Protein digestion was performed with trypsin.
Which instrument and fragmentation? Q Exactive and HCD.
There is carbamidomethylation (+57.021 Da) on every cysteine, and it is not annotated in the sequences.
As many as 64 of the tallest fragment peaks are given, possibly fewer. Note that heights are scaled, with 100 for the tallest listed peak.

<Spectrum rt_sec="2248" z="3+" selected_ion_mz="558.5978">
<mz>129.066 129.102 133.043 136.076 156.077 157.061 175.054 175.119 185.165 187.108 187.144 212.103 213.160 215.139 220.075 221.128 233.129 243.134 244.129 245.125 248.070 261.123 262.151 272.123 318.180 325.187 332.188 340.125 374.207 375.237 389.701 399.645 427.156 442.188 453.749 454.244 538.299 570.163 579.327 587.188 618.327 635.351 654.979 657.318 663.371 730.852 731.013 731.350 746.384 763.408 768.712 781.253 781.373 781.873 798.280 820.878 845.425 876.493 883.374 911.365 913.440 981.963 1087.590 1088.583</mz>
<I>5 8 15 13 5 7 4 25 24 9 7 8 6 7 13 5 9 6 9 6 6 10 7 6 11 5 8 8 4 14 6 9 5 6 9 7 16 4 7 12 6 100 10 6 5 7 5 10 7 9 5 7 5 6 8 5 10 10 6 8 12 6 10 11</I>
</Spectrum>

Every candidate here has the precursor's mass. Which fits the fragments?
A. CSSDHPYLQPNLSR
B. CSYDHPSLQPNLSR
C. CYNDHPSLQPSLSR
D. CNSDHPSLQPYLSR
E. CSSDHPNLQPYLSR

E, sequence CSSDHPNLQPYLSR. How many b and y ions does each candidate match? 6 for A, 4 for B, 3 for C, 11 for D and 14 for E.

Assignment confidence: 0.99
Fragment assignments: y1 (175.119), y2 (262.151), y3 (375.237), y4 (538.299), y5 (635.351), y5^2 (318.180), y6 (763.408), y7 (876.493), y9 (1087.590), b2 (248.070), b5 (587.188), b7 (798.280), b7^2 (399.645), b8 (911.365), y2-NH3 (245.125), y5-NH3 (618.327), y6-NH3 (746.384), b7-NH3 (781.253), a1 (133.043), a2 (220.075), a8 (883.374), int(PN) (212.103), int(PY-CO) (233.129), int(PY) (261.123), int(PNL) (325.187), int(SDH) (340.125), int(PYL) (374.207), int(SSDH) (427.156), imm Y (136.076)